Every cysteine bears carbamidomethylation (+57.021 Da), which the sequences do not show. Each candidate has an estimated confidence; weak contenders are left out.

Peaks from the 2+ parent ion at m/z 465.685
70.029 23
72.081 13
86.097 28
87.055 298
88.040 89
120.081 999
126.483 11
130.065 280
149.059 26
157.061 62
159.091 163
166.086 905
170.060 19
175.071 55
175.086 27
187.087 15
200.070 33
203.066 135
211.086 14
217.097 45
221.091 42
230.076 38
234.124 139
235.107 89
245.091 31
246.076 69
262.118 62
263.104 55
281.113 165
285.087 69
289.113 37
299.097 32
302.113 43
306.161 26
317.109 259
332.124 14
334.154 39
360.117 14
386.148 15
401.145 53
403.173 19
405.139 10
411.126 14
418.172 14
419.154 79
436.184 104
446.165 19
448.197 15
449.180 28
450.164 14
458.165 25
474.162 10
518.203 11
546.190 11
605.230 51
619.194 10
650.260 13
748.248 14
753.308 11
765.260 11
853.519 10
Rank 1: SDNFWDF, probability 85%
Mods: none
Elemental formula: C44H51N9O14
Theoretical neutral mass: 929.3555 Da
Explained intensity: 72%
Backbone bonds with an ion: 4 of 6
Species: Sordaria macrospora
Order taken from the database: S1-D2, F4-W5
Assignments:
  87.055 imm(N)
  88.040 imm(D)
  120.081 imm(F)
  159.091 imm(W)
  166.086 y1+
  175.071 a2+
  203.066 b2+
  230.076 int DN
  234.124 int NF-CO
  262.118 int NF
  263.104 y2-H2O+
  281.113 y2+
  289.113 a3+
  299.097 b3-H2O+
  302.113 int WD
  306.161 int FW-CO
  317.109 b3+
  334.154 int FW
  446.165 b4-H2O+
  448.197 int NFW
  449.180 y3-H2O+
  650.260 b5+

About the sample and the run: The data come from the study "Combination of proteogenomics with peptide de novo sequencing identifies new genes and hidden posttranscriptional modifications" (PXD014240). Sample organism: Sordaria macrospora. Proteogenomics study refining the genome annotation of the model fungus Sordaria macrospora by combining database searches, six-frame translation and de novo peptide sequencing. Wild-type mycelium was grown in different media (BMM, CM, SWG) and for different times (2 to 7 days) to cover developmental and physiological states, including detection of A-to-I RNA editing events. Experimental condition: strain: R19027 (wild type); genotype: wild type; genome: PRJNA391581; material: mycelium; time: 7 days; medium: BMM liquid medium; method: trypsin digestion, pH 8. Digest: trypsin.